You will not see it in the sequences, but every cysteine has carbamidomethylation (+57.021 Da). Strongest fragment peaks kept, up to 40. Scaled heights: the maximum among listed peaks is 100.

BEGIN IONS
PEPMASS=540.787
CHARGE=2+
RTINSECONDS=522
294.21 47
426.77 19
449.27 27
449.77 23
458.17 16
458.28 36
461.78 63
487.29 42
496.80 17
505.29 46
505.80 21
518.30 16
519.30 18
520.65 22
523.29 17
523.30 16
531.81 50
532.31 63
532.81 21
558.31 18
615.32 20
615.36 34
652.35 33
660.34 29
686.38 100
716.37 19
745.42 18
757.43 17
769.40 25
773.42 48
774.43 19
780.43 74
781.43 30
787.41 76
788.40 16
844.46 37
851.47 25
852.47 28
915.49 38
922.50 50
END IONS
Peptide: ASAAKEGATKF
Assignment confidence: secure, 99%
Modified residues: none; Monoisotopic mass: 1079.5611 Da; Intensity explained: 60%; Protein's organism: Homo sapiens; Neutral mass: 1079.559 Da; Order not shown by the fragments: none
Ion assignments:
- 686.38: b8
- 787.41: b9
- 780.43: y7
- 461.78: y9 2+
- 922.50: y9
- 531.81: parent-H2O 2+
- 294.21: y2
- 505.29: y10 2+
- 915.49: b10
- 458.28: b10 2+
- 615.36: b7
- 652.35: y6
- 781.43: y7 isotope
- 449.27: y4-NH3
- 769.40: b9-H2O
- 851.47: y8
- 558.31: b6
- 523.29: y5
- 788.40: b9 isotope

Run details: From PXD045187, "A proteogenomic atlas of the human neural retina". organism=Homo sapiens. Retina homogenised, reduced/alkylated, in-solution digestion with trypsin, chymotrypsin or LysC+AspN; Evosep One C18 (30 samples/day), timsTOF Pro 2, positive mode dda-PASEF. Sample conditions: material: neural retina; clinical group: healthy (no visual impairment). The digest was prepared with chymotrypsin. Instrument = timsTOF Pro 2. Fragment tolerance: 0.5 m/z.